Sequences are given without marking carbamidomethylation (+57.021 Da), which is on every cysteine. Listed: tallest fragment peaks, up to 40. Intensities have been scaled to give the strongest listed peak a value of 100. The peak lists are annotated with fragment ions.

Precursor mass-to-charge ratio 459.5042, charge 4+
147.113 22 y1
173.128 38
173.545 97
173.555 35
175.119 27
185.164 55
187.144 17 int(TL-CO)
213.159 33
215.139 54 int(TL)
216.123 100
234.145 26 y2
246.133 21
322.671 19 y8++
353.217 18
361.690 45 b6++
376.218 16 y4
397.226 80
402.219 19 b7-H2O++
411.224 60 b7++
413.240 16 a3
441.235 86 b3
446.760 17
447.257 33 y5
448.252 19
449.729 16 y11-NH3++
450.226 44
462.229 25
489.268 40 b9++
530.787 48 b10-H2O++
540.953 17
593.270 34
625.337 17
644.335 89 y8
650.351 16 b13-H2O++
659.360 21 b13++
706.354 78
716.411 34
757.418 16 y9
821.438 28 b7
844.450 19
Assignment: RFHPPSVVGTLGS[-18.0106]AAAASK 0.85
Mods: dehydration on S13 | Formula: C82H131N25O23 | Monoisotopic mass: 1833.9850 Da | Error: +1.5 ppm | Explained intensity: 46% | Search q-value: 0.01 | Protein: Cis-aconitate decarboxylase (Acod1, P54987) | Position in protein: 157-175 | Measured neutral mass: 1833.988 Da

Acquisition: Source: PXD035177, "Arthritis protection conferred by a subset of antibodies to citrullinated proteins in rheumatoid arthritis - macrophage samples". The sample comes from Mus musculus. Sample details: material: macrophage protein extract; treatment: LPS stimulation overnight; dose: 500 ng/ml LPS; extract: immunoprecipitation with biotinylated monoclonal antibody. Peptides were generated by digestion with trypsin. Data were collected with HCD fragmentation on Orbitrap Fusion Lumos.